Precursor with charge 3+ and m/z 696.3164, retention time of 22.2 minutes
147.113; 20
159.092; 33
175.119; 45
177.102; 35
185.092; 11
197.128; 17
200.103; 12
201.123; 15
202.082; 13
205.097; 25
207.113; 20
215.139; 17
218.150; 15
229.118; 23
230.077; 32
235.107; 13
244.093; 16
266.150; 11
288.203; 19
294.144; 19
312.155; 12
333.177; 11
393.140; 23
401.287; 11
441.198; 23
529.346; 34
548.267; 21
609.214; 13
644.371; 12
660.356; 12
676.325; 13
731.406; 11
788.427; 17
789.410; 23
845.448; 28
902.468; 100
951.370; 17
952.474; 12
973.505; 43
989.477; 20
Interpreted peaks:
ion	m/z
y1	175.119
PS internal	185.092
a2	202.082
AY-CO internal	207.113
b2	230.077
AY internal	235.107
DQ internal	244.093
y2	288.203
b3	393.140
y3	401.287
y4	529.346
b5	609.214
y5	644.371
y6	731.406
y7	788.427
y8	845.448
y9	902.468
b9	951.370
y10	973.505
Match: NDYTDPSSAYAGGGSDQIIR
Conf.: 0.99
Modifications: none
Formula: C87H131N25O35
Theoretical neutral mass: 2085.9239 Da
Mass error: +1.6 ppm
Cleavages seen: 14 of 19
Observed mass: 2085.927 Da
Order not fixed by the main ion series: N1-D2, T4-D5, P6-A9

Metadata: Protein digestion was performed with trypsin. The instrument in this experiment was Q Exactive; ions were fragmented by HCD.